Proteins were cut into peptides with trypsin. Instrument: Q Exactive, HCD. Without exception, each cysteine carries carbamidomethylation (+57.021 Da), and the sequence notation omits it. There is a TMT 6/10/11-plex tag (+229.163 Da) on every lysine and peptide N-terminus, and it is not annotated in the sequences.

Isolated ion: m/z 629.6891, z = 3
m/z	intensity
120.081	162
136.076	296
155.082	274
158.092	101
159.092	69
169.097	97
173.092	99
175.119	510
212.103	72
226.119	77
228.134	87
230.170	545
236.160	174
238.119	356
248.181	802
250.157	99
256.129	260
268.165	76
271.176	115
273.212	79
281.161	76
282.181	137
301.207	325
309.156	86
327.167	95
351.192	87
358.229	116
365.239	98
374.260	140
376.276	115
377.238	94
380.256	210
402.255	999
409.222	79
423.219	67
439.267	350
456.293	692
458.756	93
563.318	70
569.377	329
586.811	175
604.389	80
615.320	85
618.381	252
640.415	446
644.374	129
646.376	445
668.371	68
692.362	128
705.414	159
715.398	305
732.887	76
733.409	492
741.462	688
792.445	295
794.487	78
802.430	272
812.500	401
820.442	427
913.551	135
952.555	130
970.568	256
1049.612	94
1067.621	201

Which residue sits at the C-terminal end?
That is arginine (R).

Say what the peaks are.
175.12 (y1 +R), 456.29 (y4 +PAL), 569.38 (y5 +L), 640.42 (y6 +A), 741.46 (y7 +T), 812.50 (y8 +A), 913.55 (y9 +T), 970.57 (y10 +G), 1067.62 (y11 +P), 301.21 (b1 +A), 402.26 (b2 +T), 646.38 (b4 +PF), 733.41 (b5 +S), 820.44 (b6 +S), 158.09 (y1-NH3), 271.18 (y2-NH3), 439.27 (y4-NH3), 794.49 (y8-H2O), 952.56 (y10-H2O), 1049.61 (y11-H2O), 715.40 (b5-H2O), 802.43 (b6-H2O), 273.21 (a1), 374.26 (a2), 618.38 (a4), 705.41 (a5), 792.45 (a6), 155.08 (int PG), 169.10 (int PA), 173.09 (int TA), 238.12 (int PGT-H2O), 256.13 (int PGT), 282.18 (int ALP), 327.17 (int PGTA), 120.08 (immonium F), 230.17 (cleaved tag)

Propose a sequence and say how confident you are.
- ATPFSSPGTATALPALR (secure)